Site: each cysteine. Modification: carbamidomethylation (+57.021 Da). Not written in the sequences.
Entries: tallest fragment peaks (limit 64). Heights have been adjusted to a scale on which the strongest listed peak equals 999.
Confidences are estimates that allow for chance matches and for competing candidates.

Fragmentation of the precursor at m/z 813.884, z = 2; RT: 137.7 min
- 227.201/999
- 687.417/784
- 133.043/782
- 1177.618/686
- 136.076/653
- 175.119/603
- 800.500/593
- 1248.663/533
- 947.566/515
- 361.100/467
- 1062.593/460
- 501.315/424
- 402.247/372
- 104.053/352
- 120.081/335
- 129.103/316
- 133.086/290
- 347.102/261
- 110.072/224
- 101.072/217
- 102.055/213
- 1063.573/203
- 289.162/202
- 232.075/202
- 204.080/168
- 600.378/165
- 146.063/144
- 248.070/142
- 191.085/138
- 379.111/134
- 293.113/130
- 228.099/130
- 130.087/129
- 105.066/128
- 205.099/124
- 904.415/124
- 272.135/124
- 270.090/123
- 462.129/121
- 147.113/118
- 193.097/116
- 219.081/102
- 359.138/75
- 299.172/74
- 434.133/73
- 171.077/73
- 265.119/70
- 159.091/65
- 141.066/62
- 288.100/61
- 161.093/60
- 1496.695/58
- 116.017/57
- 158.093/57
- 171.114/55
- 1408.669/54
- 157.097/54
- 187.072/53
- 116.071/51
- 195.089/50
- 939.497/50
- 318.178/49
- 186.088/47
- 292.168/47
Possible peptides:
1) MSCADDFLSVVLNR | 99%
PTMs: only the fixed ones | Calculated monoisotopic mass: 1625.7542 Da | Source protein: Albumin (ALB, A0A8C0P0P8) | Precursor neutral mass: 1625.753 Da | Order not shown by the fragments: M1-S2
Labelled peaks: y1 at 175.119, y2 at 289.162, y3 at 402.247, y4 at 501.315, y5 at 600.378, y6 at 687.417, y7 at 800.500, y8 at 947.566, y9 at 1062.593, y10 at 1177.618, y11 at 1248.663, b2 at 219.081, b3 at 379.111, y1-17 at 158.093, y2-17 at 272.135, b3-18 at 361.100, a2 at 191.085, internal AD at 187.072, internal CA-28 at 204.080, internal CA at 232.075, internal SC at 248.070, internal CAD at 347.102, internal SCAD at 434.133, internal CADD at 462.129, imm M at 104.053, imm F at 120.081, imm C(cam) at 133.043

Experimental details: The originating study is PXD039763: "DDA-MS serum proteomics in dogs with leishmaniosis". The sample was obtained from Canis lupus familiaris. The sample: material: serum; extract: SCX elution 100 mM NH4HCO3. Proteolysis was carried out with trypsin. The spectra were recorded on Q Exactive.